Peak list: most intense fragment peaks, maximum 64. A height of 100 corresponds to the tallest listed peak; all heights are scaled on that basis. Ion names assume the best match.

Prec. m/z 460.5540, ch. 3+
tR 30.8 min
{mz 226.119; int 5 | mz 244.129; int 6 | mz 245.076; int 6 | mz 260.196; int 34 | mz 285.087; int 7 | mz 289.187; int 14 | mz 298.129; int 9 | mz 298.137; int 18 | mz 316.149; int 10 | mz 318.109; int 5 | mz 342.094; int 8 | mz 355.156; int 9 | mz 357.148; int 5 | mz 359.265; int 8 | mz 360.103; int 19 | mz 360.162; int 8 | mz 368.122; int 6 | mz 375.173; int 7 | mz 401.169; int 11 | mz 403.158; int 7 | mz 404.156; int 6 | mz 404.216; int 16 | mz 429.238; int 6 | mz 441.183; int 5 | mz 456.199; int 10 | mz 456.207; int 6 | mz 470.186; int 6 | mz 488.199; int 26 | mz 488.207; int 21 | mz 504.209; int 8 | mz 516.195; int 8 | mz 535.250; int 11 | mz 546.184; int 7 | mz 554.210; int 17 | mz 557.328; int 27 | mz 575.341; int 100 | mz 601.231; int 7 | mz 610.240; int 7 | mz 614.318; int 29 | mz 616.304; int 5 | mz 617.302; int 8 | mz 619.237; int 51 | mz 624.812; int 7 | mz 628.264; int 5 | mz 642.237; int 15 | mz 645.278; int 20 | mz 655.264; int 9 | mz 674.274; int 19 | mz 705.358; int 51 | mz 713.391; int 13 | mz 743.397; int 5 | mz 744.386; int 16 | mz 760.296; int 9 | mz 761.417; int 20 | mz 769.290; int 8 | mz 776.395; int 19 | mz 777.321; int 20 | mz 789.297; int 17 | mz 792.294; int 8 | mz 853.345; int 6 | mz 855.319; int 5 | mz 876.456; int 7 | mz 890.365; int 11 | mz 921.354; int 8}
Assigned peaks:
260.196	y2 +IK
359.265	y3 +V
575.341	y5 +DT
761.417	y6 +W
876.456	y7 +D
624.812	y10(2+) +KDE
375.173	b3 +MKD
504.209	b4 +E
619.237	b5 +D
403.158	b6(2+) +W
557.328	y5-H2O
743.397	y6-H2O
744.386	y6-NH3
616.304	y10-NH3(2+)
601.231	b5-H2O
298.137	int DTV-H2O
316.149	int DTV
342.094	int DED-H2O
360.103	int DED
488.199	int KDED
546.184	int DEDW
Match: MKDEDWDTVIK, probability 99%
Modified residues: none
Molecular formula: C60H94N14O21S
Precursor error: -2.7 ppm
Matched intensity: 45%
Cleavages seen: 7 of 10
Protein match: 3-oxoacyl-[acyl-carrier-protein] reductase (CCNA_01747, A0A0H3C8Q3)
Position in protein: 100-110
Precursor neutral mass: 1378.640 Da
Order taken from the database: K2-D3, D7-T8, I10-K11

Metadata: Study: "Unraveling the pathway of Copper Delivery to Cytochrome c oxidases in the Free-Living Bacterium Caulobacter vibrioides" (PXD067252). organism=Caulobacter vibrioides NA1000. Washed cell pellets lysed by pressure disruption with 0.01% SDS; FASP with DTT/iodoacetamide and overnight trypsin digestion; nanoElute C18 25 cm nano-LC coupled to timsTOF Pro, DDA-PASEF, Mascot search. Conditions of this sample: strain: NA1000; material: whole cells. The proteins were cleaved with trypsin. The instrument in this experiment was timsTOF Pro.